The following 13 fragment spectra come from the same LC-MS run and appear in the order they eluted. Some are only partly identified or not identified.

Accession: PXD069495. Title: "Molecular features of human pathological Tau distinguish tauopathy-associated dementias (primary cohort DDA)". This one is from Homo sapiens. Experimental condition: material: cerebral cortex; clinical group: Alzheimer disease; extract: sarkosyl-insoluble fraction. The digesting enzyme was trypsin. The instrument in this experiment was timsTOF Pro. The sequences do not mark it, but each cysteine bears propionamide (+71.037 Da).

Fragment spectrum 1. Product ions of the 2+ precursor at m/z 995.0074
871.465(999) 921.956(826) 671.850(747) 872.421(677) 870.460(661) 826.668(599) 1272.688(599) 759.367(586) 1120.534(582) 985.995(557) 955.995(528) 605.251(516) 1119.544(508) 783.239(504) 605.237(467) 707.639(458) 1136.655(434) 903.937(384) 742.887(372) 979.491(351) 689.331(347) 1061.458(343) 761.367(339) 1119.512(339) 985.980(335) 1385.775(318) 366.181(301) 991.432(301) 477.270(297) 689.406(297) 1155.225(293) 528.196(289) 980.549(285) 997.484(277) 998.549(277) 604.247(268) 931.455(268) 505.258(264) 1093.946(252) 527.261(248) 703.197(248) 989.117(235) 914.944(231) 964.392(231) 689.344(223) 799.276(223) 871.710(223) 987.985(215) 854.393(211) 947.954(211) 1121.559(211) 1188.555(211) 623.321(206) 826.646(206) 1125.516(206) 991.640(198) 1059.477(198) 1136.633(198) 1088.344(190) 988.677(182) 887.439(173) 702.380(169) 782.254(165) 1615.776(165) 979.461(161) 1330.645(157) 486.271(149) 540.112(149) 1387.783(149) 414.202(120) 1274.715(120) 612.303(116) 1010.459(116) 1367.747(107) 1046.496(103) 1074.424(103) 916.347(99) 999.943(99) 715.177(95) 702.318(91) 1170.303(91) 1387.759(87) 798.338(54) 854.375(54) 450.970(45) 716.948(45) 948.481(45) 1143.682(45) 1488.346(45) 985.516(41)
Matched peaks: 366.181 -> internal-N[Deamidated]IH, 414.202 -> internal-GQVE, 604.247 -> b6, 854.375 -> b8, 870.460 -> y9, 872.421 -> b17(2+), 921.956 -> b18(2+), 980.549 -> y10-H2O, 985.995 -> p-H2O(2+), 991.432 -> b9, 998.549 -> y10, 1119.544 -> b10, 1272.688 -> y12, 1330.645 -> b13, 1367.747 -> y13-H2O, 1385.775 -> y13
Best match: CGSLGN[Deamidated]IHHKPGGGQVEVK, 0.75

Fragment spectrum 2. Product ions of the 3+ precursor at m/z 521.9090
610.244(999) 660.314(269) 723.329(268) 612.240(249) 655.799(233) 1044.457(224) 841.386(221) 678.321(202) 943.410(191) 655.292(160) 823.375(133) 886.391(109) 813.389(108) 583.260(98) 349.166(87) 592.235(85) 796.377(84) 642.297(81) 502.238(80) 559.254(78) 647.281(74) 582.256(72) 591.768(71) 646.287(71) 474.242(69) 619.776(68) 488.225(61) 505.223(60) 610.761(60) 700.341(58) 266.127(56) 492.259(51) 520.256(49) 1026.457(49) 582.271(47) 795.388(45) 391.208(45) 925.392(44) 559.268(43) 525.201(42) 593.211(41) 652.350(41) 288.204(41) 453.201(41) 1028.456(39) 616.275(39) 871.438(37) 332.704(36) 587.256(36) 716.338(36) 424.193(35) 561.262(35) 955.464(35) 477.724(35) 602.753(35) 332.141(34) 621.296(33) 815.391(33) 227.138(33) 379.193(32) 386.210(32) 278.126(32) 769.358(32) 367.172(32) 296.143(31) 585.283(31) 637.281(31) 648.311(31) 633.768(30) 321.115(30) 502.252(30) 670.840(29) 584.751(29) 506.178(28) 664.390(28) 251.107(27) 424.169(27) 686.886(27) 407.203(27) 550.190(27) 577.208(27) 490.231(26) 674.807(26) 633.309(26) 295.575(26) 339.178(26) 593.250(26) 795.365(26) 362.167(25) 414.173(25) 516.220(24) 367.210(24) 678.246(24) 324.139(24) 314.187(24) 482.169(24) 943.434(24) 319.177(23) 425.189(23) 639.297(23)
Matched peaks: 278.126 -> internal-S[Dehydrated]AH, 332.141 -> y2-NH3, 349.166 -> y2, 362.167 -> y5(2+), 367.172 -> internal-AHTG, 391.208 -> internal-LS[Dehydrated]AH, 492.259 -> a5, 502.238 -> b5-H2O, 506.178 -> y3-NH3, 520.256 -> b5, 582.256 -> y9-H2O(2+), 592.235 -> y4-H2O, 593.211 -> y4-NH3, 610.244 -> y4, 621.296 -> b6, 660.314 -> b7-H2O, 678.321 -> b7, 723.329 -> y5, 813.389 -> a8, 823.375 -> b8-H2O, 841.386 -> b8, 886.391 -> y6, 925.392 -> y7-H2O, 943.410 -> y7, 1026.457 -> y8-H2O, 1044.457 -> y8
Best match: ELS[Dehydrated]AHTGYLSCCR, 0.30 / E[Dehydrated]LSAHTGYLSCCR, 0.20 / ELSAHT[Dehydrated]GYLSCCR, 0.20
Same sequence; the site is what is uncertain.

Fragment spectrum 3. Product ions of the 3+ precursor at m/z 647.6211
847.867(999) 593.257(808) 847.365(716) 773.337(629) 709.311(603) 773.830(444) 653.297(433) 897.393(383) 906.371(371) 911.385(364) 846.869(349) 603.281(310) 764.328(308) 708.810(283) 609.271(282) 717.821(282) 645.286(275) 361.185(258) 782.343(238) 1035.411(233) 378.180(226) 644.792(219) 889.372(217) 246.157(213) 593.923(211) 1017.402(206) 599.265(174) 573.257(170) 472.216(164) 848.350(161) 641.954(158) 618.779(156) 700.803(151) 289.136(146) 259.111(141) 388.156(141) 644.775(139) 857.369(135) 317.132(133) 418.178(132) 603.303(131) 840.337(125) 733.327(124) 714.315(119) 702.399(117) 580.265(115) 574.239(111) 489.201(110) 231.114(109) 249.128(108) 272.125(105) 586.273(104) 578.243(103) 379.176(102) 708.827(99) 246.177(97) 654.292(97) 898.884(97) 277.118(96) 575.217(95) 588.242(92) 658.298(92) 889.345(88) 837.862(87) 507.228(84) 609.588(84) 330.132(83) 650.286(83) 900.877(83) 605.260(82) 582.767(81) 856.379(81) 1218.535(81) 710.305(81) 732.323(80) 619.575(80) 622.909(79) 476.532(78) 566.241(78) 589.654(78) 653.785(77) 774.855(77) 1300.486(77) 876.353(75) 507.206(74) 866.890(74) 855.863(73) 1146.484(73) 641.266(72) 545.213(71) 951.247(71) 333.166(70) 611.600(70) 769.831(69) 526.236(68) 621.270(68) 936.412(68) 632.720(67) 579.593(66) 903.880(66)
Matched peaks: 231.114 -> b2-H2O, 246.157 -> y2, 249.128 -> b2, 361.185 -> y3, 378.180 -> b3-H2O, 472.216 -> y4-NH3, 489.201 -> internal-TFEE[Dehydrated], 507.228 -> b4-H2O, 573.257 -> y9-H2O(2+), 603.281 -> y5, 605.260 -> b10(2+), 609.271 -> y10-NH3(2+), 641.954 -> p-NH3(3+), 644.775 -> y11-NH3(2+), 653.297 -> y11(2+), 708.810 -> y12(2+), 714.315 -> y6-H2O, 732.323 -> y6, 764.328 -> y13-H2O(2+), 773.337 -> y13(2+), 837.862 -> y14-H2O(2+), 846.869 -> y14(2+), 848.350 -> b14(2+), 889.345 -> y7-NH3, 897.393 -> y15(2+), 906.371 -> y7, 1017.402 -> y8-H2O, 1035.411 -> y8, 1146.484 -> y9-NH3
Best match: FTFEE[Dehydrated]AAKECENQDAR, 0.45 / FTFE[Dehydrated]EAAKECENQDAR, 0.45
Same sequence; the site is what is uncertain.
Organism: Homo sapiens

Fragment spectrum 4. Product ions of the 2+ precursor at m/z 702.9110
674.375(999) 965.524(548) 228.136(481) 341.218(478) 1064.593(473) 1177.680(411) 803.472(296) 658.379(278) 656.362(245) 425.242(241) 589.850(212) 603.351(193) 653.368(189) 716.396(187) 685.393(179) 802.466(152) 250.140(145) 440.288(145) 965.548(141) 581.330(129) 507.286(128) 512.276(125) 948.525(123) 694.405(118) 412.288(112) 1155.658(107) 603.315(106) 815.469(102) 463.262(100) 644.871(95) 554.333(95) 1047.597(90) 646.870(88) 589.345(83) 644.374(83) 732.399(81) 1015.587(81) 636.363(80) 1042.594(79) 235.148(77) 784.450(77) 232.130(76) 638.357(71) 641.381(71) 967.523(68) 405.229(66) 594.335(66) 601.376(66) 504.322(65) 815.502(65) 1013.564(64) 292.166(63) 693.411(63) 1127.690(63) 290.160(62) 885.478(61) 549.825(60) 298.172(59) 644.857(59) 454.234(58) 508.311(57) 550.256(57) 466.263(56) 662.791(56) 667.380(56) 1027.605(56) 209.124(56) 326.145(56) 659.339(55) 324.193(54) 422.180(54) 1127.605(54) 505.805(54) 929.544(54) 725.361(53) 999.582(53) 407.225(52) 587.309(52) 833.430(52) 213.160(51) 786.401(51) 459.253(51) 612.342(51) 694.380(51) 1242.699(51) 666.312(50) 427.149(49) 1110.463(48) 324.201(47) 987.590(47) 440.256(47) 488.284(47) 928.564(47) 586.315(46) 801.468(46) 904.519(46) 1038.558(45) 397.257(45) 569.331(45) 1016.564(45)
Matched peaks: nothing assigned
Best match: unknown

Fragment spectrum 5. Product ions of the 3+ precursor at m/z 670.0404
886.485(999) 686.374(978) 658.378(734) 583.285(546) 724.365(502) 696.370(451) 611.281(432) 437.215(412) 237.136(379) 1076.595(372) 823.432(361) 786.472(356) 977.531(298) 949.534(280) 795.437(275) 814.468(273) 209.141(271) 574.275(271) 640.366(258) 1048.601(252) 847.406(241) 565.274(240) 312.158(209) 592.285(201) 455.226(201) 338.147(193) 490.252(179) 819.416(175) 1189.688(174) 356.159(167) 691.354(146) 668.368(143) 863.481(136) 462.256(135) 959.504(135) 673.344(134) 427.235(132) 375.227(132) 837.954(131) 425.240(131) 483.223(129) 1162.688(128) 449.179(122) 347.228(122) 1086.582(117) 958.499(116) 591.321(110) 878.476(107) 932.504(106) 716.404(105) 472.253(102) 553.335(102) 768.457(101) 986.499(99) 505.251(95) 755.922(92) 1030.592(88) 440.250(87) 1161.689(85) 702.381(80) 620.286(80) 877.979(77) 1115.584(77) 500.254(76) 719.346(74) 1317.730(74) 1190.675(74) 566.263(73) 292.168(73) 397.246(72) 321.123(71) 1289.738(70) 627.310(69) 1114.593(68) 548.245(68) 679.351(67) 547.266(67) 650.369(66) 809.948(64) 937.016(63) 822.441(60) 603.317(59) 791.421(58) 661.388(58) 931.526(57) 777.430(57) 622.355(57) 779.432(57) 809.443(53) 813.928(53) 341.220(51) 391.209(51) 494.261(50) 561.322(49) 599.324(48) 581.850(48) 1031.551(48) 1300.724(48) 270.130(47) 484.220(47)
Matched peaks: nothing assigned
Best match: none found

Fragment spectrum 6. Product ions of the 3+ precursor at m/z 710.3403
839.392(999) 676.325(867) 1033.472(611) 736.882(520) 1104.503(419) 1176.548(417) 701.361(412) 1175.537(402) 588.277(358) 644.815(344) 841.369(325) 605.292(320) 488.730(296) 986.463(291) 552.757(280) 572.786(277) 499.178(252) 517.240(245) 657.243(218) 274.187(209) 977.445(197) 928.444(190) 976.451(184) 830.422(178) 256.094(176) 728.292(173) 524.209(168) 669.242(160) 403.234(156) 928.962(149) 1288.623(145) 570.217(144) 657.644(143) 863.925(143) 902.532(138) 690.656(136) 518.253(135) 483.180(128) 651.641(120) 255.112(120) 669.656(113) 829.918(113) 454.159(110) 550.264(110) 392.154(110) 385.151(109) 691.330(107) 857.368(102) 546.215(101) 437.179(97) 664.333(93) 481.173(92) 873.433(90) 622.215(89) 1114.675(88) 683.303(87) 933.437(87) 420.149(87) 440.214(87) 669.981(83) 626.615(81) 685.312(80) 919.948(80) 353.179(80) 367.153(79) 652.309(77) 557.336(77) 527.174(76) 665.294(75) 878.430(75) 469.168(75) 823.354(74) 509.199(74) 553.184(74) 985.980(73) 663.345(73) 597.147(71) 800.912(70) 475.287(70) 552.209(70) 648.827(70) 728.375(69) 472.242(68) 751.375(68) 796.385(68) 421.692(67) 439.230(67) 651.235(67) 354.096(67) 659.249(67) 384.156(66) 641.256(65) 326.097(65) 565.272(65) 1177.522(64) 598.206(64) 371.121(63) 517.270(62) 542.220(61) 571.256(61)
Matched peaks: 256.094 -> b3-H2O, 274.187 -> y2, 371.121 -> internal-DES[Dehydrated]G, 403.234 -> y3, 454.159 -> b5-H2O, 488.730 -> y8(2+), 517.240 -> y9(2+), 518.253 -> y4, 552.757 -> y10(2+), 588.277 -> y11(2+), 605.292 -> y5, 644.815 -> y12(2+), 657.243 -> b7, 657.644 -> y19(3+), 676.325 -> y6, 701.361 -> y13(2+), 728.292 -> b8, 728.375 -> y14-NH3(2+), 736.882 -> y14(2+), 800.912 -> y15(2+), 823.354 -> b9-H2O, 839.392 -> y7, 841.369 -> b9, 863.925 -> y17(2+), 919.948 -> y18-NH3(2+), 928.444 -> y18(2+), 976.451 -> y8, 977.445 -> y19-NH3(2+), 985.980 -> y19(2+), 1033.472 -> y9, 1104.503 -> y10, 1175.537 -> y11, 1176.548 -> y11 M+1, 1288.623 -> y12
Best match: SADES[Dehydrated]GQALLAAGHYASDEVR, 0.75

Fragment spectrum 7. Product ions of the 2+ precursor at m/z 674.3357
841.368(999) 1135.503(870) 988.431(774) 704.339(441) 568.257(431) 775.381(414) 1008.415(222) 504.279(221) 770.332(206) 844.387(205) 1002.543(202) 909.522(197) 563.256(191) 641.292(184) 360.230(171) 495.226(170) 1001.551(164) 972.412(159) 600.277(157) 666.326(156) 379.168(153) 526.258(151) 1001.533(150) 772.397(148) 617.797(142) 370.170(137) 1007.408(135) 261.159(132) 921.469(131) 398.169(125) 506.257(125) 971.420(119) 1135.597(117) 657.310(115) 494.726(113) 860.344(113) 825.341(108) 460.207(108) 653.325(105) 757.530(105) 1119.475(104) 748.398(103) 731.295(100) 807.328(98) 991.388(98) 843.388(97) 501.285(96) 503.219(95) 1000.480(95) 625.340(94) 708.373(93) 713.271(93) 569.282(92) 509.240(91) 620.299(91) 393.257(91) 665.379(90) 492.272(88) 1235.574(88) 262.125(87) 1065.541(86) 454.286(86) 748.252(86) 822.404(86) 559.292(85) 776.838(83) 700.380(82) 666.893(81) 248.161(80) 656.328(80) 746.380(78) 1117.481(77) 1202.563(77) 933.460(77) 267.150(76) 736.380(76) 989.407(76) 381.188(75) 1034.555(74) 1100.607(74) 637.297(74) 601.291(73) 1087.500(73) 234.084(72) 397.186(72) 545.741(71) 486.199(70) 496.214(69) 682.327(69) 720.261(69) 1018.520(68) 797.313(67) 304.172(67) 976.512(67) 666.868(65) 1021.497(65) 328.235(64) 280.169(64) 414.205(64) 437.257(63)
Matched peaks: 261.159 -> y2, 360.230 -> b3, 494.726 -> y9(2+), 495.226 -> internal-FFAE, 504.279 -> y5, 568.257 -> y10(2+), 617.797 -> y11(2+), 641.292 -> y6, 770.332 -> y7, 841.368 -> y8, 844.387 -> b7, 971.420 -> y9-NH3, 988.431 -> y9, 1000.480 -> b9, 1087.500 -> b10, 1117.481 -> y10-H2O, 1135.503 -> y10
Best match: LVFFAEDVGSNK with a sodium ion in place of a proton (+21.982 Da); the site is not settled, 0.90
Organism: Homo sapiens

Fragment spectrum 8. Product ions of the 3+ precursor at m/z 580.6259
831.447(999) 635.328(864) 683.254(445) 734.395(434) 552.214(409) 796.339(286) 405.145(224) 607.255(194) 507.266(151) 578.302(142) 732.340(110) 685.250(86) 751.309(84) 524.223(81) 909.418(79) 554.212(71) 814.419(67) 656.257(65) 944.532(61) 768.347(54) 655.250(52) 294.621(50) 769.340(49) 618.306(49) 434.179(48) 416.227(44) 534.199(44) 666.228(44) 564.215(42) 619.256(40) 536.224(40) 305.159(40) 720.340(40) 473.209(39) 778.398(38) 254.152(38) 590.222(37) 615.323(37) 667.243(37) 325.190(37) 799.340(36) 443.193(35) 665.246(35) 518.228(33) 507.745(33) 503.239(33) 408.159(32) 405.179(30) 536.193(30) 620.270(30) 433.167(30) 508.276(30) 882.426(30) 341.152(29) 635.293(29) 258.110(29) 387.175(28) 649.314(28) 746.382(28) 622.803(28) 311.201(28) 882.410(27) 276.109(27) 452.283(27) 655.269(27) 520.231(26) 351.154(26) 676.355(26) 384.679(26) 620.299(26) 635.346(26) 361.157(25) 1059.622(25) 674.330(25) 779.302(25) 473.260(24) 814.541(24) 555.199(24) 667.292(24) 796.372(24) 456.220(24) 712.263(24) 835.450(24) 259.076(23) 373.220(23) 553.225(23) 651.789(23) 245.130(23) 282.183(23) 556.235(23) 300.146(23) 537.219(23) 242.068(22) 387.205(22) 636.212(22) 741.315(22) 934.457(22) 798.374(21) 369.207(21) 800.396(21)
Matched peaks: 245.130 -> internal-MI, 254.152 -> internal-PVG, 258.110 -> internal-QE, 259.076 -> b2-NH3, 305.159 -> y2-NH3, 325.190 -> internal-PVGA, 405.145 -> b3, 405.179 -> internal-QEF, 408.159 -> internal-EFM, 416.227 -> y8(2+), 507.266 -> y4, 534.199 -> b4-H2O, 552.214 -> b4, 578.302 -> y5, 618.306 -> y6-NH3, 619.256 -> b5-CH4SO, 635.328 -> y6, 665.246 -> b5-H2O, 666.228 -> b5-NH3, 683.254 -> b5, 732.340 -> b6-CH4SO, 734.395 -> y7, 768.347 -> a6, 779.302 -> b6-NH3, 796.339 -> b6, 814.419 -> y8-NH3, 831.447 -> y8, 909.418 -> b7, 944.532 -> y9
Best match: M[Oxidation]QEFMILPVGAANFR, 0.99
Calculated monoisotopic mass: 1738.8535 Da; Organism: Homo sapiens; Order taken from the database: M1-E3, A12-R15

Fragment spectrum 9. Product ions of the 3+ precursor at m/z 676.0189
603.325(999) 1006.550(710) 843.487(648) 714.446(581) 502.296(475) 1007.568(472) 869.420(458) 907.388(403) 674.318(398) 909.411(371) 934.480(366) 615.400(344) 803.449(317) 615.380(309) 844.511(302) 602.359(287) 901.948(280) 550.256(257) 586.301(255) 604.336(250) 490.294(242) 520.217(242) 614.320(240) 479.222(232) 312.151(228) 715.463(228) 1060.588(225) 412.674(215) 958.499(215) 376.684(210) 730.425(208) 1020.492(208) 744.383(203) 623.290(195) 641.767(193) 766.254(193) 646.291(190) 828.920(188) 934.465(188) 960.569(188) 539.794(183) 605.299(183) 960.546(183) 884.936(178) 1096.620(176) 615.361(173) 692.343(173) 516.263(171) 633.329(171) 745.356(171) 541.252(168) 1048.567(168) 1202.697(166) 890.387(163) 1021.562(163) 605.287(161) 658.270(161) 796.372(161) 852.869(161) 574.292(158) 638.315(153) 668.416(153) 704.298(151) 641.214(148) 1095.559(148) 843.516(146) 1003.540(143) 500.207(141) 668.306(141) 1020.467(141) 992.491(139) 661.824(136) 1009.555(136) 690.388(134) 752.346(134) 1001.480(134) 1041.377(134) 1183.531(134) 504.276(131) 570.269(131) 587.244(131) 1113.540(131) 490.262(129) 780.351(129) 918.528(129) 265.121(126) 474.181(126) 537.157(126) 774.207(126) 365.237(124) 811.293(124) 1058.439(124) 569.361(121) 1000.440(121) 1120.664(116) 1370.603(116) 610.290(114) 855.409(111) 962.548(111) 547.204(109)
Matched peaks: 490.262 -> b4, 502.296 -> y4, 605.287 -> b5, 615.380 -> y5, 714.446 -> y6, 843.487 -> y7, 907.388 -> b7, 1006.550 -> y8, 1020.492 -> b8, 1183.531 -> b9
Best match: FQLTDCQIYEVLS[Formyl]VIR, 0.85
Calculated monoisotopic mass: 2025.0241 Da; Organism: Homo sapiens; Order taken from the database: F1-T4, C6-Q7, S13-R16

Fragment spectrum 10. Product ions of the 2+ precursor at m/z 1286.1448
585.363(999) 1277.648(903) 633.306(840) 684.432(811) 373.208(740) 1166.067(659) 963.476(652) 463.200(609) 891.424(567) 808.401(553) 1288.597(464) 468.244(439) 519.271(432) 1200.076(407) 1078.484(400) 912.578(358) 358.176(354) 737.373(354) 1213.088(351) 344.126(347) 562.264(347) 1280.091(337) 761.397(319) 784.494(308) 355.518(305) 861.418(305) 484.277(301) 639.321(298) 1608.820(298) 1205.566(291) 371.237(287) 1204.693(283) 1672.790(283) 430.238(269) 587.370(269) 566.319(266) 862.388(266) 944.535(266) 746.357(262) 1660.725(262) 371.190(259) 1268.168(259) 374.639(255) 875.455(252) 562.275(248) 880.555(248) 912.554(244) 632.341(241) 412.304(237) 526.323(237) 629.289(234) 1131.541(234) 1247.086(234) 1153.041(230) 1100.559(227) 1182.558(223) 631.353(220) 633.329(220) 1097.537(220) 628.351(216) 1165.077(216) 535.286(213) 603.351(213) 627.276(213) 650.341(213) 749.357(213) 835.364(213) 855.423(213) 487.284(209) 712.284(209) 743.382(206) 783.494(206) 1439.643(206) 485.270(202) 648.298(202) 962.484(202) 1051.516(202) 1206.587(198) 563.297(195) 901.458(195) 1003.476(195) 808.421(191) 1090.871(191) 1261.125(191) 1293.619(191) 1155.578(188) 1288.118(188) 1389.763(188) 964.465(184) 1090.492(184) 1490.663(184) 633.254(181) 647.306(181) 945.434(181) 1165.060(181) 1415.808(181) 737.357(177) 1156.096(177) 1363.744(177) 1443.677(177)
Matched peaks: 371.190 -> b3, 373.208 -> y3, 484.277 -> b4, 585.363 -> y5, 603.351 -> a5, 631.353 -> b5, 684.432 -> y6, 783.494 -> y7, 784.494 -> y7 M+1, 891.424 -> b7, 945.434 -> b8-NH3, 962.484 -> b8, 1100.559 -> y18(2+), 1155.578 -> y19-H2O(2+), 1205.566 -> b10, 1608.820 -> y13
Best match: LEQLFEMADQYQYQVVLVEPK at M+1, 0.45 / LEQLFEMADQYQYQ[Deamidated]VVLVEPK, 0.30 / LEQLFEMADQYQ[Deamidated]YQVVLVEPK, 0.05

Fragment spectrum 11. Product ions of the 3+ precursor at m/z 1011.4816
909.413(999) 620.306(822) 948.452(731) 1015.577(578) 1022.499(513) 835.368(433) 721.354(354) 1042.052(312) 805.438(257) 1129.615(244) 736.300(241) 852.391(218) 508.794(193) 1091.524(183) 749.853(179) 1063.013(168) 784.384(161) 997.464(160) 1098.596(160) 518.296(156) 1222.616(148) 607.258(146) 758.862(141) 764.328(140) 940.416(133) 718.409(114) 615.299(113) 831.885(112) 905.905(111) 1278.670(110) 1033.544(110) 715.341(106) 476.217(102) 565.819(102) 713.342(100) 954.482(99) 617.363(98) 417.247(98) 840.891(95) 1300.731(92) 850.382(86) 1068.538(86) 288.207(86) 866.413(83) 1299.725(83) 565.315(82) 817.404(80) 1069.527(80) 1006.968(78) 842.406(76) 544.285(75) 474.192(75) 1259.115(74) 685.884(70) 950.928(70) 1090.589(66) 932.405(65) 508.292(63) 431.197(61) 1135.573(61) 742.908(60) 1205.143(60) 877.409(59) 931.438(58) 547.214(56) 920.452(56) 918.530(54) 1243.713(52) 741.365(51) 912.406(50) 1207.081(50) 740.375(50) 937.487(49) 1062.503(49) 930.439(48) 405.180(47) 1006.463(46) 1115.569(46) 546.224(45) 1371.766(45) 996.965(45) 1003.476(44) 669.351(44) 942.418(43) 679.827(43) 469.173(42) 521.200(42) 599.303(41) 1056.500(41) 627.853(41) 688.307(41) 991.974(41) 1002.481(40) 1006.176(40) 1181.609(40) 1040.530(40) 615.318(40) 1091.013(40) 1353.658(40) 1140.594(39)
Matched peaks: 469.173 -> internal-SYMS, 615.299 -> b11(2+), 620.306 -> y6, 679.827 -> b12(2+), 715.341 -> b13(2+), 721.354 -> y7, 740.375 -> b7, 749.853 -> b14-H2O(2+), 758.862 -> b14(2+), 831.885 -> b15-NH3(2+), 835.368 -> y8-NH3, 852.391 -> y8, 905.905 -> b16(2+), 909.413 -> y9, 940.416 -> b17-H2O(2+), 950.928 -> y18-NH3(2+), 996.965 -> b18-H2O(2+), 997.464 -> b18-NH3(2+), 1002.481 -> b9, 1003.476 -> b9 M+1, 1006.968 -> y19-H2O(2+), 1022.499 -> y10, 1062.503 -> b19(2+), 1091.013 -> b20(2+), 1115.569 -> b10, 1135.573 -> y11, 1207.081 -> b22(2+), 1222.616 -> y12, 1353.658 -> y13
Best match: GVFHGIEN[Deamidated]FINEASYMSILGMTPGFGDK, 0.85
Calculated monoisotopic mass: 3031.4096 Da; Organism: Homo sapiens; Order taken from the database: G1-E7, N8-F9, P23-K28

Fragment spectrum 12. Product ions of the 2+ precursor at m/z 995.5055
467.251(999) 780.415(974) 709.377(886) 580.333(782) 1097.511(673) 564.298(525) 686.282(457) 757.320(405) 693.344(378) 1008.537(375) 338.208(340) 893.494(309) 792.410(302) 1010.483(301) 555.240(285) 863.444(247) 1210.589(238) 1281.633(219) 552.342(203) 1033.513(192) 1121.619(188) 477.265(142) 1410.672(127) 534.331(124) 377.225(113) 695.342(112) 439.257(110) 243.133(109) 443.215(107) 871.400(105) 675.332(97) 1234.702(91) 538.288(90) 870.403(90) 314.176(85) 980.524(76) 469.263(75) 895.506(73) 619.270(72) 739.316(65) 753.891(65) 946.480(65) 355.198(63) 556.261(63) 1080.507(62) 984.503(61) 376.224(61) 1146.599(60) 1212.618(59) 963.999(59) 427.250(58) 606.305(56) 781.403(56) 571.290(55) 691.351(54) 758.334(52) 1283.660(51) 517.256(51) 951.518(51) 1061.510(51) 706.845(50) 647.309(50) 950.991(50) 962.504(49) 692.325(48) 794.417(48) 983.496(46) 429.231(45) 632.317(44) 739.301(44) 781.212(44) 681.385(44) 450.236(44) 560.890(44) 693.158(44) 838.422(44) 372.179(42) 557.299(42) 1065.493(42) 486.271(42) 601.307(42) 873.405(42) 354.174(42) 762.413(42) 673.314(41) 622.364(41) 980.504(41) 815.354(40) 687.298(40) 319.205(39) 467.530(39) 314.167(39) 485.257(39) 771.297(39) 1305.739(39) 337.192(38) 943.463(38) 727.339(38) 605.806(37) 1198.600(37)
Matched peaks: nothing assigned
Best match: no reliable match

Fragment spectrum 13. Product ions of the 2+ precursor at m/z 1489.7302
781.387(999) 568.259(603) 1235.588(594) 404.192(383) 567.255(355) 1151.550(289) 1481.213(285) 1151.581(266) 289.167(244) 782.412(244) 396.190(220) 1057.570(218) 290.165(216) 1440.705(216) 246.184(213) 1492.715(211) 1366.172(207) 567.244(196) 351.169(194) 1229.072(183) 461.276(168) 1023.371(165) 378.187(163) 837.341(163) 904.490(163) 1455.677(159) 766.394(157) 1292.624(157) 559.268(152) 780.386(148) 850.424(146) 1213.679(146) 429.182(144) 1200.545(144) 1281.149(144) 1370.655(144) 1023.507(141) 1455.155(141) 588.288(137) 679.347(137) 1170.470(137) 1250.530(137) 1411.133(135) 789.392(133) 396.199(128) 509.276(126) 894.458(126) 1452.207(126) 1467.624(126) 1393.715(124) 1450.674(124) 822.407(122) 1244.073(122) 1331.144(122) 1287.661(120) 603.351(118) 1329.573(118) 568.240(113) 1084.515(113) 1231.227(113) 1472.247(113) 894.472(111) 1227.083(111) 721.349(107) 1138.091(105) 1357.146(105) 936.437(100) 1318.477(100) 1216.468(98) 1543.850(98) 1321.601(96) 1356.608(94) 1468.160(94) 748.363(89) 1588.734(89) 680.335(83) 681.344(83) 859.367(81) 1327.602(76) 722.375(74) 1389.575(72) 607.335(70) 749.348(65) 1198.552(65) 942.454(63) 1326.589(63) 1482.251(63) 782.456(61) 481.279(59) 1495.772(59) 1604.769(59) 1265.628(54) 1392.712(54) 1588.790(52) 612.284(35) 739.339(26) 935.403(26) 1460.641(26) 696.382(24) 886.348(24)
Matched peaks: 289.167 -> y2, 378.187 -> b3-H2O, 396.190 -> b3, 404.192 -> y3, 481.279 -> a4, 509.276 -> b4, 567.255 -> y4, 680.335 -> y5, 721.349 -> b6, 781.387 -> y6, 894.472 -> y7, 936.437 -> b8, 1023.507 -> y8, 1151.581 -> y9, 1198.552 -> b10, 1227.083 -> y20-NH3(2+), 1235.588 -> y20(2+), 1326.589 -> b11, 1327.602 -> b11 M+1, 1357.146 -> y22-NH3(2+), 1392.712 -> y11, 1481.213 -> p-NH3(2+)
Best match: FTFIPDQSFDQLFQLQEITLYN[Deamidated]NR, 0.85 / FTFIPDQSFDQLFQLQEITLYNN[Deamidated]R, 0.15
Same sequence; the site is what is uncertain.
Calculated monoisotopic mass: 2977.4498 Da; Organism: Homo sapiens; Order taken from the database: F1-F3, P5-D6, Q7-S8, F9-D10, L12-F13, Q14-L15, N23-R24